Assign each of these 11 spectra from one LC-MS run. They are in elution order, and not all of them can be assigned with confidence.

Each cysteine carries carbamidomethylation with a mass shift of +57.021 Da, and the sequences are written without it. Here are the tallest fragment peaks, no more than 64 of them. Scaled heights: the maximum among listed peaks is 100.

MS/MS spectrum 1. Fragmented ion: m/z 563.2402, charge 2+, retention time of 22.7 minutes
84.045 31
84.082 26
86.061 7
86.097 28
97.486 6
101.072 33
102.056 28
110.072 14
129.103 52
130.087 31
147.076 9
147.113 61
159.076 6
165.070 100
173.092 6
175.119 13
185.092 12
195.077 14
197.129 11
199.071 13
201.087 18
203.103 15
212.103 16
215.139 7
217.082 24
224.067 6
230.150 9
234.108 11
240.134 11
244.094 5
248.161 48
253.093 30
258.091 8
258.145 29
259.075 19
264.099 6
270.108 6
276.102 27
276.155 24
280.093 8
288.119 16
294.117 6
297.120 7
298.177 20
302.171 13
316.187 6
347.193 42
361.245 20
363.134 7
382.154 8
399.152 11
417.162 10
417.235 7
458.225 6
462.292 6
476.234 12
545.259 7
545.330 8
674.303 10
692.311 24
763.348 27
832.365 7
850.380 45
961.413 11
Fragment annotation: {"147.113": "y1 +K", "276.155": "y2 +E", "347.193": "y3 +A", "476.234": "y4 +E", "763.348": "y7 +GE[Methyl]S", "850.380": "y8 +S", "276.102": "b2 +M[Oxidation]Q", "363.134": "b3 +S", "129.103": "y1-H2O", "130.087": "y1-NH3", "258.145": "y2-H2O", "458.225": "y4-H2O", "545.259": "y5-H2O", "832.365": "y8-H2O", "961.413": "y9-NH3", "212.103": "b2-CH4SO", "258.091": "b2-H2O", "259.075": "b2-NH3", "270.108": "SGE[Methyl]-H2O internal", "288.119": "SGE[Methyl] internal", "417.162": "GE[Methyl]SE internal", "84.045": "E-H2O immonium", "84.082": "K-NH3 immonium", "101.072": "Q immonium", "102.056": "E immonium"}
Assignment: M[Oxidation]QSGE[Methyl]SEAEK (0.35) / none of these (0.65)

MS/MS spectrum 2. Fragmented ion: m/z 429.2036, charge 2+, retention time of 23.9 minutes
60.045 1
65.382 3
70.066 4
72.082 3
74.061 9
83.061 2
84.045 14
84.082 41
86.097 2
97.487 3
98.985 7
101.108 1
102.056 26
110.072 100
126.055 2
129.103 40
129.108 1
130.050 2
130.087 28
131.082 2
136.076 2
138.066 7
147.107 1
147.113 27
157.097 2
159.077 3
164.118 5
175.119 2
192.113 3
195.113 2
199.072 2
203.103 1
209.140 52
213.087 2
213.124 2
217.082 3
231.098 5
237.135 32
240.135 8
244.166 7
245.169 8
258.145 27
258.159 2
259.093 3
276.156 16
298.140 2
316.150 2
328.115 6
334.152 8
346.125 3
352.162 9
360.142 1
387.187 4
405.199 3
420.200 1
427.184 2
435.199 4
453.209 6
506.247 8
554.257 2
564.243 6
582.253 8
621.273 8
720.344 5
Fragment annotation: {"147.113": "y1 +K", "276.156": "y2 +E", "405.199": "y3 +E", "621.273": "y5 +TD", "720.344": "y6 +V", "237.135": "b2 +HV", "453.209": "b4 +TD", "582.253": "b5 +E", "129.103": "y1-H2O", "130.087": "y1-NH3", "258.145": "y2-H2O", "387.187": "y3-H2O", "352.162": "y6-NH3++", "435.199": "b4-H2O", "564.243": "b5-H2O", "209.140": "a2", "554.257": "a5", "420.200": "prec-H2O++", "199.072": "TD-H2O internal", "217.082": "TD internal", "231.098": "EE-CO internal", "259.093": "EE internal", "298.140": "VTD-H2O internal", "316.150": "VTD internal", "328.115": "TDE-H2O internal", "346.125": "TDE internal", "72.082": "V immonium", "74.061": "T immonium", "84.045": "E-H2O immonium", "84.082": "K-NH3 immonium", "101.108": "K immonium", "102.056": "E immonium", "110.072": "H immonium"}
Assignment: HVTDEEK (0.85) / none of these (0.15)

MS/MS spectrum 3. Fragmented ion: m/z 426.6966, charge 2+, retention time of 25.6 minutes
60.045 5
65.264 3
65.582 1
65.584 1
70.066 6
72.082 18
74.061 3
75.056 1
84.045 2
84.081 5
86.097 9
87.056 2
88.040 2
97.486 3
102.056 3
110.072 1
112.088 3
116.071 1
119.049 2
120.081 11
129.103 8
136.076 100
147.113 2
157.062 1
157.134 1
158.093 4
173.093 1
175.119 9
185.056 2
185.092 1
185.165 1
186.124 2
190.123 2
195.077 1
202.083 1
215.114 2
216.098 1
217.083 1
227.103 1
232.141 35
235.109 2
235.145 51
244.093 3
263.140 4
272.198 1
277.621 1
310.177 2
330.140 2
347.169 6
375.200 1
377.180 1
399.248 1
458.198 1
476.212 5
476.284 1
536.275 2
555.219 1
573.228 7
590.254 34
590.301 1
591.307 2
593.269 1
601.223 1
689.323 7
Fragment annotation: no ion series assigned
Assignment: unidentified

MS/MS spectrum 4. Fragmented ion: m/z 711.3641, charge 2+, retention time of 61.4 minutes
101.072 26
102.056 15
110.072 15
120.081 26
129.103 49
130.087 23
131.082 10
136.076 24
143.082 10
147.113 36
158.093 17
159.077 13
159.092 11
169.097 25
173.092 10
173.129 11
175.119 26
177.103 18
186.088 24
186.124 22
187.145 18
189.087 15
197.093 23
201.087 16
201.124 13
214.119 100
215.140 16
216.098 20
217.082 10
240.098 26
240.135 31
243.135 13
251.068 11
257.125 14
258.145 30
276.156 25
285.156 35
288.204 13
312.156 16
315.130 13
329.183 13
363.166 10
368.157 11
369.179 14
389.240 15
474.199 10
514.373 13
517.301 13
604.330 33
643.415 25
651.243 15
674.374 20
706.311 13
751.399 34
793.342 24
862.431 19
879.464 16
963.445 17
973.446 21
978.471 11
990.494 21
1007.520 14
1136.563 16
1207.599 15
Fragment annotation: {"147.113": "y1 +K", "276.156": "y2 +E", "389.240": "y3 +I", "517.301": "y4 +Q", "604.330": "y5 +S", "751.399": "y6 +F", "879.464": "y7 +Q", "1007.520": "y8 +Q", "1136.563": "y9 +E", "1207.599": "y10 +A", "214.119": "b2 +VN", "285.156": "b3 +A", "129.103": "y1-H2O", "130.087": "y1-NH3", "258.145": "y2-H2O", "862.431": "y7-NH3", "990.494": "y8-NH3", "197.093": "b2-NH3", "186.124": "a2", "158.093": "NA-CO internal", "173.092": "AE-CO internal", "186.088": "NA internal", "201.087": "AE internal", "215.140": "IE-CO internal", "216.098": "SQ internal", "243.135": "IE internal", "257.125": "QQ internal", "315.130": "NAE internal", "329.183": "SQI internal", "363.166": "QFS internal", "101.072": "Q immonium", "102.056": "E immonium", "120.081": "F immonium"}
Assignment: VNAEQQFSQIEK selected as M+1 (0.99)

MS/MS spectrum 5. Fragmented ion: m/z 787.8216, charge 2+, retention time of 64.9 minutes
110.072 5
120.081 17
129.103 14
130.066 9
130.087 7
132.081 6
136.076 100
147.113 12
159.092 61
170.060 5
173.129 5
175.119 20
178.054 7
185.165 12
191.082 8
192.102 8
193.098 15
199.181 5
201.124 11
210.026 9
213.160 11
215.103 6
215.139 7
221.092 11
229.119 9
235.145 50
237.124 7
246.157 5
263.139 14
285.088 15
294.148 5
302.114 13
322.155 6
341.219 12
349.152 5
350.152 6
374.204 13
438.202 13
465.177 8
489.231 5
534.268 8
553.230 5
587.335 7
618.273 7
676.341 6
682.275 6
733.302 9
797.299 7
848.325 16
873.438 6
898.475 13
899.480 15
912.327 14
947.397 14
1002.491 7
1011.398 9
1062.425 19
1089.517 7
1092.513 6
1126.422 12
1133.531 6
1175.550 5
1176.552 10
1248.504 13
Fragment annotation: no ion series assigned
Assignment: none found

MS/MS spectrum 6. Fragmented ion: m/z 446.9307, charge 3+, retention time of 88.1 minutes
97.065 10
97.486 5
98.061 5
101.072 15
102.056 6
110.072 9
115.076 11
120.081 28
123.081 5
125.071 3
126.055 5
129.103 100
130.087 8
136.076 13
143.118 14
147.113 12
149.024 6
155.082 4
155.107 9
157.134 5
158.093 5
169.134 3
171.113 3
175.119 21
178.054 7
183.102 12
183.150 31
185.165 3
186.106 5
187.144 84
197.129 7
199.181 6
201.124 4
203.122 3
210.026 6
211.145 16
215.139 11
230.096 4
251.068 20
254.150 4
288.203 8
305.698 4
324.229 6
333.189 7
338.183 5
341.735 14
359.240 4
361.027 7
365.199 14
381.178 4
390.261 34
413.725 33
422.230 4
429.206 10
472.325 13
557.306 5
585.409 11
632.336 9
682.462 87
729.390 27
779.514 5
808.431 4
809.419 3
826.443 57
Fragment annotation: no ion series assigned
Assignment: unknown

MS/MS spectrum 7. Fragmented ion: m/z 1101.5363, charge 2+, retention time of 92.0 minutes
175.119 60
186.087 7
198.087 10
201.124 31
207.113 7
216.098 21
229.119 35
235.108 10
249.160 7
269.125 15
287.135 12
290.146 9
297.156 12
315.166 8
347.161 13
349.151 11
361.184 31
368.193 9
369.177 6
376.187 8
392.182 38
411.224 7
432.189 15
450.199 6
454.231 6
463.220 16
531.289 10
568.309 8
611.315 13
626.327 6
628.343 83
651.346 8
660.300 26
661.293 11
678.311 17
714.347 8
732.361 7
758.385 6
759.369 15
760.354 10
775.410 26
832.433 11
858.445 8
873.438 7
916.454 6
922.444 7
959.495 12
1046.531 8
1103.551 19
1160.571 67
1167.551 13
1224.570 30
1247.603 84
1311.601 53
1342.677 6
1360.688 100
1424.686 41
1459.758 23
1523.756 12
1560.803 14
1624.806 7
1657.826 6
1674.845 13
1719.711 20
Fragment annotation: {"175.119": "y1 +R", "290.146": "y2 +D", "361.184": "y3 +A", "531.289": "y5 +GI", "628.343": "y6 +P", "775.410": "y7 +F", "922.444": "y8 +M[Oxidation]", "1167.551": "y11 +GST", "1224.570": "y12 +G", "1311.601": "y13 +S", "1424.686": "y14 +L", "1523.756": "y15 +V", "1624.806": "y16 +T", "229.119": "b2 +DL", "392.182": "b3 +Y", "463.220": "b4 +A", "678.311": "b6 +NT", "611.315": "y6-NH3", "758.385": "y7-NH3", "858.445": "y8-CH4SO", "959.495": "y9-CH4SO", "1046.531": "y10-CH4SO", "1103.551": "y11-CH4SO", "1247.603": "y13-CH4SO", "1360.688": "y14-CH4SO", "1459.758": "y15-CH4SO", "1560.803": "y16-CH4SO", "1674.845": "y17-CH4SO", "660.300": "b6-H2O", "759.369": "b7-H2O", "760.354": "b7-NH3", "873.438": "b8-NH3", "1160.571": "b12-H2O", "201.124": "a2", "186.087": "AN internal", "198.087": "NT-H2O internal", "207.113": "YA-CO internal", "216.098": "NT internal", "235.108": "YA internal", "269.125": "ANT-H2O internal", "287.135": "ANT internal", "297.156": "NTV-H2O internal", "315.166": "NTV internal", "349.151": "YAN internal", "450.199": "YANT internal", "454.231": "PGIAD internal"}
Assignment: DLYANTVLSGGSTM[Oxidation]FPGIADR selected as M+1 (0.90)

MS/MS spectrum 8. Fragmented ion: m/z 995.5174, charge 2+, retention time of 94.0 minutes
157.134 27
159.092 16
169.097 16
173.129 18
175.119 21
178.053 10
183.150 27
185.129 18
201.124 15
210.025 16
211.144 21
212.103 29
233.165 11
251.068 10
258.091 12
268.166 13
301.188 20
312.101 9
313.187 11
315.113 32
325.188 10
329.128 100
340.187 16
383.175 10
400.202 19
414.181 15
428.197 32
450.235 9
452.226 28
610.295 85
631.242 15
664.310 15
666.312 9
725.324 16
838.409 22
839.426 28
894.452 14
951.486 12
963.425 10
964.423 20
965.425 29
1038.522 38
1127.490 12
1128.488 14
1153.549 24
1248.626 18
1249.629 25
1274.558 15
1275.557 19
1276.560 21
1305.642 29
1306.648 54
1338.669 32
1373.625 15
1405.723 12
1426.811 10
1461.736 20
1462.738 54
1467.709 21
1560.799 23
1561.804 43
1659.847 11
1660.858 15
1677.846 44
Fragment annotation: {"175.119": "y1 +R", "452.226": "y3 +YN", "1248.626": "y10", "1305.642": "y11 +G", "1461.736": "y13 +GV", "1560.799": "y14 +V", "258.091": "b2 +CP", "329.128": "b3 +A", "428.197": "b4 +V", "400.202": "a4", "268.166": "PAV internal", "313.187": "VGVG internal", "340.187": "PIE internal", "1249.629": "y10 M+1", "1306.648": "y11 M+1", "1462.738": "y13 M+1", "1561.804": "y14 M+1"}
Assignment: CPAVVGVGPIEQLTDYNR selected as M+2 (0.85) / none of these (0.15)

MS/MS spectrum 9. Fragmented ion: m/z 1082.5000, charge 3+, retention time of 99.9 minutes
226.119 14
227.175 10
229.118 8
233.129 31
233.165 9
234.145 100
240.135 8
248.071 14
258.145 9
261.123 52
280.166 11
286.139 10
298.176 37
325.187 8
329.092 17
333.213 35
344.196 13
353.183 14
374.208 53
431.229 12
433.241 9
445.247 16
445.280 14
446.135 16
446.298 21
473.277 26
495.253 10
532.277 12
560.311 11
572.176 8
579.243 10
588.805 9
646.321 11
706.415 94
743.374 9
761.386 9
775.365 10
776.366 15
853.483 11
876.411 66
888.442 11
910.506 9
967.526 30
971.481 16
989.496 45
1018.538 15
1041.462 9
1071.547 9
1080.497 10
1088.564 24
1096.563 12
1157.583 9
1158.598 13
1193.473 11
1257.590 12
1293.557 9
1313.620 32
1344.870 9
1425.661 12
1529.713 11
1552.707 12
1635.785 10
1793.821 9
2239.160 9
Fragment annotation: {"234.145": "y2 +SK", "298.176": "b3 +TPV", "445.247": "b4 +F", "532.277": "b5 +S", "761.386": "b7 +TQ", "876.411": "b8 +D", "280.166": "b3-H2O", "743.374": "b7-H2O", "344.196": "PVF internal", "374.208": "PYL internal", "431.229": "PVFS internal"}
Assignment: TPVFSTQDVVSCSEYSQGCEGGFPYLISK selected as M+3 (0.90)

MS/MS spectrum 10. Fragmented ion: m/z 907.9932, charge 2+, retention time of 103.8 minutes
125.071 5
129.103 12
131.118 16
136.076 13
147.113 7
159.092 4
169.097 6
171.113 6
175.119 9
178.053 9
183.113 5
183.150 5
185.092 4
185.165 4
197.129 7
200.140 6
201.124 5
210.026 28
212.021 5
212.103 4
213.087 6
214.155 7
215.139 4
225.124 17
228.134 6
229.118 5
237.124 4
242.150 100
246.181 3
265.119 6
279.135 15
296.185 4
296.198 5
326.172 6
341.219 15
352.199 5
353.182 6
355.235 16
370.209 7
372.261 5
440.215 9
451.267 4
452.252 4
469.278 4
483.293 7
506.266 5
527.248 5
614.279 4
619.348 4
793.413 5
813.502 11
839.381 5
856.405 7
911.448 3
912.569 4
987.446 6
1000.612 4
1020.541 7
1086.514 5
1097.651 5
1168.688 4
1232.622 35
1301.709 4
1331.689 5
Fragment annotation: {"147.113": "y1 +K", "246.181": "y2 +V", "506.266": "y4 +EM", "619.348": "y5 +L", "793.413": "y7 +SS", "1020.541": "y9 +LN", "1232.622": "y11 +PD", "1331.689": "y12 +V", "242.150": "b2 +LQ", "355.235": "b3 +I", "483.293": "b4 +Q", "129.103": "y1-H2O", "225.124": "b2-NH3", "214.155": "a2", "326.172": "PDL internal", "341.219": "IQV internal", "370.209": "QIQ internal", "440.215": "QVPD internal", "469.278": "QIQV internal", "527.248": "PDLNS internal", "614.279": "PDLNSS internal"}
Assignment: LQIQVPDLNSSLEMVK selected as M+1 (0.99)

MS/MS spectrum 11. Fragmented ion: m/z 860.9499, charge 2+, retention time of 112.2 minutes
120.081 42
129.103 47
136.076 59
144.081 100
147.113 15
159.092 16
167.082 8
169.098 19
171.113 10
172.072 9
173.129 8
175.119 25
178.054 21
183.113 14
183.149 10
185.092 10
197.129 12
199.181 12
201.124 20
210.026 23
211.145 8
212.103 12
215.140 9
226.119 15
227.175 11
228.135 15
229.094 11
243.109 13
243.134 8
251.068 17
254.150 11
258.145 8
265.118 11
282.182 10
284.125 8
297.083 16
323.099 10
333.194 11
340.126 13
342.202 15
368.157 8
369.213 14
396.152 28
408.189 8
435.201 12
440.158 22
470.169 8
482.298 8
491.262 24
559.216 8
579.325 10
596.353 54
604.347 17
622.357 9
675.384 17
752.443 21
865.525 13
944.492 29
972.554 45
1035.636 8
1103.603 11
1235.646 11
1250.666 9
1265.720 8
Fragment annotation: {"147.113": "y1 +K", "333.194": "y2 +W", "491.262": "y4 +GT", "604.347": "y5 +L", "675.384": "y6 +A", "972.554": "y9 +PSI", "1103.603": "y10 +M", "1250.666": "y11 +F", "228.135": "b2 +LN", "129.103": "y1-H2O", "120.081": "F immonium", "159.092": "W immonium"}
Assignment: LNNGAFMPSIALGTWK selected as M+1 (0.80) / LNN[Deamidated]GAFMPSIALGTWK (0.20)

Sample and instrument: The digest was prepared with trypsin. Instrument = Q Exactive; fragmentation = HCD.